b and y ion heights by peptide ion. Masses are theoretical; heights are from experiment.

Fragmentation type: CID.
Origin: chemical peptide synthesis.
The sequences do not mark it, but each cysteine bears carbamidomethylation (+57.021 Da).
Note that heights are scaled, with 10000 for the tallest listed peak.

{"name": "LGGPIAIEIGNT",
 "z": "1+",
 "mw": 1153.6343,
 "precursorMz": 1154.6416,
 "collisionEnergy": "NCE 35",
 "data": [[404.214,100,"y4"],[438.271,300,"b5"],[509.308,1801,"b6"],[533.257,200,"y5"],[622.392,3301,"b7"],[646.341,600,"y6"],[717.378,500,"y7"],[751.435,6201,"b8"],[864.519,10000,"b9"],[921.540,3201,"b10"],[927.515,800,"y9"],[984.536,1400,"y10"],[1035.583,6099,"b11"],[1041.557,100,"y11"]]}

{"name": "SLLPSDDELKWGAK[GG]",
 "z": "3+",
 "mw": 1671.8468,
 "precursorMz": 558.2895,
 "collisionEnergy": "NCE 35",
 "data": [[201.123,700,"b2"],[314.207,800,"b3"],[671.338,100,"b12^2+"],[680.331,10000,"y11^2+"],[736.873,6201,"y12^2+"]]}

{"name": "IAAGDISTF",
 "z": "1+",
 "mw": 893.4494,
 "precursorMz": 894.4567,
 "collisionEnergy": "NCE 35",
 "data": [[313.187,200,"b4"],[354.166,300,"y3"],[428.214,4399,"b5"],[467.250,500,"y4"],[541.298,10000,"b6"],[582.277,1400,"y5"],[628.330,2700,"b7"],[639.298,800,"y6"],[710.336,5601,"y7"],[729.378,5898,"b8"],[781.373,600,"y8"]]}

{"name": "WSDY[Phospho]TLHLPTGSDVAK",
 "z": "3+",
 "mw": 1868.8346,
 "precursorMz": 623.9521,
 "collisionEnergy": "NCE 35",
 "data": [[218.150,200,"y2"],[274.119,400,"b2"],[288.653,200,"y6^2+"],[317.218,700,"y3"],[387.703,3000,"y8^2+"],[389.146,200,"b3"],[432.245,100,"y4"],[444.245,600,"y9^2+"],[492.187,3401,"b7^2+"],[512.775,1300,"y10^2+"],[519.277,200,"y5"],[548.729,5000,"b8^2+"],[569.317,600,"y11^2+"],[576.299,1000,"y6"],[597.255,1200,"b9^2+"],[632.175,100,"b4"],[647.779,100,"b10^2+"],[676.290,100,"b11^2+"],[677.346,900,"y7"],[719.806,100,"b12^2+"],[733.223,200,"b5"],[741.355,2400,"y13^2+"],[774.399,10000,"y8"],[777.319,800,"b13^2+"],[798.869,8901,"y14^2+"],[826.853,200,"b14^2+"],[842.385,7202,"y15^2+"],[846.307,200,"b6"],[862.372,1500,"b15^2+"],[887.483,1300,"y9"],[983.366,900,"b7"],[1096.450,500,"b8"]]}

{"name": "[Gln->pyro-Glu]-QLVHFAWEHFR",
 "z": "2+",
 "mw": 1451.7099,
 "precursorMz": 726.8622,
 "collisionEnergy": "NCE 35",
 "data": [[322.187,700,"y2"],[433.221,2300,"b7^2+"],[459.246,2800,"y3"],[461.251,5000,"b4"],[496.741,400,"y7^2+"],[565.270,6499,"y8^2+"],[588.289,2800,"y4"],[608.319,3799,"b5"],[614.804,900,"y9^2+"],[639.806,100,"b10^2+"],[671.346,300,"y10^2+"],[679.356,3799,"b6"],[774.368,5498,"y5"],[845.405,10000,"y6"],[865.436,1200,"b7"],[992.474,8599,"y7"],[994.478,2100,"b8"],[1129.533,600,"y8"],[1131.537,900,"b9"],[1278.605,600,"b10"]]}

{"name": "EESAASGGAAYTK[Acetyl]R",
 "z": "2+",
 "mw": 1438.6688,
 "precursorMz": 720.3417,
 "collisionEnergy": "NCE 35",
 "data": [[259.092,400,"b2"],[345.224,1500,"y2"],[346.124,500,"b3"],[404.719,100,"y7^2+"],[417.162,400,"b4"],[433.230,100,"y8^2+"],[446.272,5801,"y3"],[476.746,200,"y9^2+"],[488.199,1300,"b5"],[512.265,500,"y10^2+"],[547.783,700,"y11^2+"],[575.231,900,"b6"],[591.299,3301,"y12^2+"],[609.336,7202,"y4"],[632.252,1300,"b7"],[633.286,600,"b13^2+"],[655.820,3899,"y13^2+"],[680.373,6899,"y5"],[689.274,1400,"b8"],[751.410,2300,"y6"],[760.311,1500,"b9"],[808.431,3501,"y7"],[831.348,2000,"b10"],[865.453,7900,"y8"],[952.485,10000,"y9"],[994.411,2300,"b11"],[1023.522,3799,"y10"],[1094.559,800,"y11"],[1095.459,600,"b12"],[1181.591,1100,"y12"],[1265.564,700,"b13"]]}